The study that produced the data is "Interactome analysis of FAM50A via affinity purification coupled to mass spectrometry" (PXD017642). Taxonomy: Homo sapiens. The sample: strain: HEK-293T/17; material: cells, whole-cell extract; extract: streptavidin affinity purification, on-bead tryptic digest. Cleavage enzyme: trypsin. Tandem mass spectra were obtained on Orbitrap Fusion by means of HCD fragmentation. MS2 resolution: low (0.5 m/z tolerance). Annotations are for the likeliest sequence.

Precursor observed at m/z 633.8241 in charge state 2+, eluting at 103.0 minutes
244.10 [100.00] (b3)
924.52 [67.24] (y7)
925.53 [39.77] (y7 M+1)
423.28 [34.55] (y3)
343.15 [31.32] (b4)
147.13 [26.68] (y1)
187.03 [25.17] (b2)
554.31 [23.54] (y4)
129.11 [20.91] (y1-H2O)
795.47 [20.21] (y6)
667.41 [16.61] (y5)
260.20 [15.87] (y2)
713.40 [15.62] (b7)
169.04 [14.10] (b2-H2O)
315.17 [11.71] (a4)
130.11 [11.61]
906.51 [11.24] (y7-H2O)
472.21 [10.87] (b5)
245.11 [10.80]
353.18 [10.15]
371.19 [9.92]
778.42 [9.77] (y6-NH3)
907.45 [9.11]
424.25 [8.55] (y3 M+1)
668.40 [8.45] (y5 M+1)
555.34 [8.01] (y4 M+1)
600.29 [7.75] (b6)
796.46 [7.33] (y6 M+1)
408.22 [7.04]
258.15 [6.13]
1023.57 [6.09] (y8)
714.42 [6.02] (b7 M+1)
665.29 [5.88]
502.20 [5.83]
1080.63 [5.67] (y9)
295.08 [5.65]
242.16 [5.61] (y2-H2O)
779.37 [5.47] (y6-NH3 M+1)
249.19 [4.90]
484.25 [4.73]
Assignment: [Formyl]-SAGVEQLMYIK, good, 85%
Calculated monoisotopic mass: 1265.6326 Da | Mass error: +0.8 ppm | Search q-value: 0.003 | Source protein: Protein FAM50A (FAM50A, Q14320) | Organism: Homo sapiens